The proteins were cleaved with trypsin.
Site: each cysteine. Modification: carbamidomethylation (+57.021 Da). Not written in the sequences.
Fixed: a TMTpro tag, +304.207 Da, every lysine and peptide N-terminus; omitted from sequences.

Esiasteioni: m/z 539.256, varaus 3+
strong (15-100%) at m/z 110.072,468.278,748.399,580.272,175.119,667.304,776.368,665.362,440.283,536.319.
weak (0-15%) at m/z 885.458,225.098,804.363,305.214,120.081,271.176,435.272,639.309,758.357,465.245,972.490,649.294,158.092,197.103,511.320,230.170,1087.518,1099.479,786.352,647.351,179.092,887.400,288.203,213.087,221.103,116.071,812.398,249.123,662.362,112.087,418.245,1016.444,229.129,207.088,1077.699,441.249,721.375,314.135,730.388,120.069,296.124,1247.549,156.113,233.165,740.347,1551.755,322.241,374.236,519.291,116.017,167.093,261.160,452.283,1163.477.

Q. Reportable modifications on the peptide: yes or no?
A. Yes - oxidation on M5.

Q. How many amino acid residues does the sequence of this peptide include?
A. The peptide is 10 residues long.

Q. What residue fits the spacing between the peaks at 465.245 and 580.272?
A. For a gap of 115.027, the match is aspartate (D), with residue mass 115.027.

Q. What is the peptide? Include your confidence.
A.
1) CDSHM[Oxidation]ETFLR (prob. 99%)

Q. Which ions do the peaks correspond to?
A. 110.072 = imm H, 748.399 = y6-CH4SO, 580.272 = b2, 175.119 = y1, 667.304 = b3, 776.368 = a4, 665.362 = y5, 536.319 = y4, 885.458 = y7-CH4SO, 225.098 = int. SH, 804.363 = b4, 305.214 = whole tag, 120.081 = imm F, 271.176 = y2-NH3, 435.272 = y3, 639.309 = a3, 465.245 = b1, 972.490 = y8-CH4SO, 649.294 = b3-H2O, 158.092 = y1-NH3, 197.103 = int. SH-CO, 1087.518 = y9-CH4SO, 786.352 = b4-H2O, 647.351 = y5-H2O, 887.400 = b5-CH4SO, 288.203 = y2, 812.398 = y6, 249.123 = int. TF, 112.087 = imm R-NH3, 418.245 = y3-NH3, 1016.444 = b6-CH4SO, 207.088 = int. SH-H2O, 233.165 = int. FL-CO, 519.291 = y4-NH3, 261.160 = int. FL, 1163.477 = b7-H2O

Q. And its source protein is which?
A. Proline dehydrogenase 1, mitochondrial (PRODH, O43272), residues 208 to 217.

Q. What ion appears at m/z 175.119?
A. Assignment for m/z 175.119: y1, i.e. the last residue (R), charge 1+.